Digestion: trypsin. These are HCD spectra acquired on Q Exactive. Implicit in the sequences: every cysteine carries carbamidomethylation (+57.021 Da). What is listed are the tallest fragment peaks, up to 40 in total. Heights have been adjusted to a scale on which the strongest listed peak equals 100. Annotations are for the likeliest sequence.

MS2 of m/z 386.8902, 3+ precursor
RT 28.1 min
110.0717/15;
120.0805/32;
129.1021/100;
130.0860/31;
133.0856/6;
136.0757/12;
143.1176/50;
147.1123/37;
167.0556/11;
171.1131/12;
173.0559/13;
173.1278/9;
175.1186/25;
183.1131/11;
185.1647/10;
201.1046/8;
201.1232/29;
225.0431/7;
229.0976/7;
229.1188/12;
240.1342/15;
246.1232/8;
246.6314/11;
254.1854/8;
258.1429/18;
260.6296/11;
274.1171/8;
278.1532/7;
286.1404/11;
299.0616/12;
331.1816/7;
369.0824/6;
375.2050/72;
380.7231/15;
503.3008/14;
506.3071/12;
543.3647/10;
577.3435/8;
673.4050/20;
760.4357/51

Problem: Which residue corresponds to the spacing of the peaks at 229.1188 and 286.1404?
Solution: Delta = 57.0216; match: glycine (G) (residue mass 57.0215).

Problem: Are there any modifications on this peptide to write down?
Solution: Nope.

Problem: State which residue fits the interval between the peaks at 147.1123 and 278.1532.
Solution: Observed 131.0409, residue mass 131.0405, matched to methionine (M).

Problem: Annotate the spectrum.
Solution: 129.10 (y1-H2O+); 130.09 (y1-NH3+); 143.12 (int(GL-CO)); 147.11 (y1+); 171.11 (int(GL)); 173.06 (int(DG)); 201.12 (a2+); 229.12 (b2+); 258.14 (a3+); 278.15 (y2+); 286.14 (b3+); 375.21 (y3+); 380.72 (y7++); 503.30 (y4+); 673.41 (y6+); 760.44 (y7+)

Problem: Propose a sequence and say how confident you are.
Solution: {"IDGLSGIKPMK": "99%"}

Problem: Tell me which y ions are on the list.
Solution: y1, y2, y3, y4, y6 and y7.

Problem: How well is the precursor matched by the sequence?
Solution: Computed m/z 386.8899, giving +0.8 ppm error.

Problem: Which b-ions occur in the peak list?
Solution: b2 and b3.